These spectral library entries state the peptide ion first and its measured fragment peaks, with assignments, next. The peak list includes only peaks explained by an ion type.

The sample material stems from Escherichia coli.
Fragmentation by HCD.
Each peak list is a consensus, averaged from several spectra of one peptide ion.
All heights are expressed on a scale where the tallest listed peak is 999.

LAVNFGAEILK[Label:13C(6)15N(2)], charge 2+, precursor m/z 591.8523
102.055, 119 [imm. E] | 120.081, 641 [imm. F] | 137.116, 281 [y1-18] | 155.126, 302 [y1] | 157.133, 639 [a2] | 185.128, 999 [b2] | 258.108, 274 [internal-GAE] | 268.210, 185 [y2] | 276.134, 108 [internal-FGA] | 284.195, 289 [b3] |
314.169, 131 [internal-AEI] | 319.139, 118 [internal-NFG] | 371.190, 113 [internal-GAEI] | 381.294, 103 [y3] | 405.176, 132 [internal-FGAE] | 638.394, 199 [y6] | 899.503, 99 [y8]
Conf.: almost certain, 99%